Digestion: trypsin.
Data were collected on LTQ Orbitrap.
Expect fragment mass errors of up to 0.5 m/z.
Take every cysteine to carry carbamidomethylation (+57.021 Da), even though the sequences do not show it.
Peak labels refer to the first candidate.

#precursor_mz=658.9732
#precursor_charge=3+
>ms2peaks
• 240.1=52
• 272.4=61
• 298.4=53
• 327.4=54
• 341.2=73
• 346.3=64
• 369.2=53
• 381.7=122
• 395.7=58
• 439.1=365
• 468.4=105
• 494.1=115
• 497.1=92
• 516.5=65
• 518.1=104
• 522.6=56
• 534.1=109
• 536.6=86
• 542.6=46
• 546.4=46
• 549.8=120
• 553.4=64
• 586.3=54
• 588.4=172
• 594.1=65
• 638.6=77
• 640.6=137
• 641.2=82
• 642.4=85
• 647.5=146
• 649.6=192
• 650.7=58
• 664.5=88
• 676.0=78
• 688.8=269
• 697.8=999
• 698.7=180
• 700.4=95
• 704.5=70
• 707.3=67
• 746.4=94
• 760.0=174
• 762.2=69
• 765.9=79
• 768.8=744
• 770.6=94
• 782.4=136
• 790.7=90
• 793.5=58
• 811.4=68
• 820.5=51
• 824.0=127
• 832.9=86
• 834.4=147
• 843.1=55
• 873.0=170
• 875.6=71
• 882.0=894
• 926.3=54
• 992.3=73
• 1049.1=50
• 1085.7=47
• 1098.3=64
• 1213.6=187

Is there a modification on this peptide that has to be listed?
Yes. Reportable: phosphorylation on S16.

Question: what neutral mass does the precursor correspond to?
The calculation (m/z − 1.00728) × 3 returns 1973.898 Da.

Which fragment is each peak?
341.2 y3-H3PO4 | 381.7 y6++ | 439.1 y3 or b4 | 534.1 y10-H3PO4++ or y4-H2O | 549.8 b11++ | 647.5 y11++ | 664.5 y6-H3PO4 or b7-H2O | 688.8 y12-H2O++ | 697.8 y12++ | 760.0 b15-H2O++ or y14-H2O++ | 762.2 y6 | 768.8 y14++ or b15++ | 793.5 b8-H2O | 811.4 b8 | 832.9 y16-H3PO4++ | 873.0 y16-H2O++ | 882.0 y16++ | 926.3 b9 | 992.3 y8 | 1098.3 b11 | 1213.6 b12

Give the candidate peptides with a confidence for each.
VLPEAATEDGDDPLLS(ph)PR
Conf.: 0.99

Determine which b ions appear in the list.
b8, b9, b11 and b12.

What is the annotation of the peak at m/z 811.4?
That peak, m/z 811.4, is b8: the first 8 residues (VLPEAATE), charge 1+.

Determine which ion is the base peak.
That's y12++ at m/z 697.8, in other words the last 12 residues (TEDGDDPLLSPR), charge 2+.